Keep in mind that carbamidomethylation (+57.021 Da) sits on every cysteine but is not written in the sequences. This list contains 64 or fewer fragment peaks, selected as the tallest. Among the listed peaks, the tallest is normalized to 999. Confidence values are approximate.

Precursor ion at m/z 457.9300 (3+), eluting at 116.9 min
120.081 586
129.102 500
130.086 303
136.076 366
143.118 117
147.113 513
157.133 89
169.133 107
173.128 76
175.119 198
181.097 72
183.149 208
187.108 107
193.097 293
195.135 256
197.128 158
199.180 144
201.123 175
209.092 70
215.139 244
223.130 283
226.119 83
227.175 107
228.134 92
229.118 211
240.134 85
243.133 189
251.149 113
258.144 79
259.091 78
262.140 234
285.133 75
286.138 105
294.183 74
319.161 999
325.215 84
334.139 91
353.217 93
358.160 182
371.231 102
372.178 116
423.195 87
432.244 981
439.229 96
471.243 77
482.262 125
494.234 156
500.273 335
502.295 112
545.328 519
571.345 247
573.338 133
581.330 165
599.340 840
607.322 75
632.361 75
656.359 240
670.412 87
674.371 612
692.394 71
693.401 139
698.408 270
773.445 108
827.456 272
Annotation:
  129.102 y1-H2O
  130.086 y1-NH3
  147.113 y1
  199.180 IL-CO internal
  201.123 EV-CO internal
  215.139 LE-CO internal
  227.175 IL internal
  229.118 EV internal
  243.133 LE internal
  259.091 EE internal
  262.140 y2
  286.138 LGD internal
  319.161 y3
  353.217 b3-H2O
  358.160 EEV internal
  371.231 b3
  372.178 LEE internal
  432.244 y4
  471.243 LEEV internal
  482.262 b4-H2O
  500.273 b4
  545.328 y5
  571.345 a5
  581.330 b5-H2O
  599.340 b5
  656.359 y6-H2O
  670.412 a6
  674.371 y6
  698.408 b6
  773.445 y7
  827.456 b7
Peptide: KLEEVVQ(deam)ILGDK [0.90]
Modifications: deamidation on Q7
Molecular formula: C61H106N14O21
Calculated mass: 1370.7657 Da
Cleavages seen: 9 of 11
Protein: Inosine triphosphate pyrophosphatase (ITPA, Q9BY32)
Residues: 19-30
Species: Homo sapiens
Measured neutral mass: 1370.768 Da

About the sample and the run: The sample under study is from Homo sapiens. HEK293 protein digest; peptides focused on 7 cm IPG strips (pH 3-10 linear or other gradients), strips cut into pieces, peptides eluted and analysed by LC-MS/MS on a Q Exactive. Experimental condition: run type: fraction series; strain: HEK293; material: cells; dose: 250 µg peptide; fraction: 03. Proteolysis was carried out with trypsin. For these spectra the fragmentation method was HCD.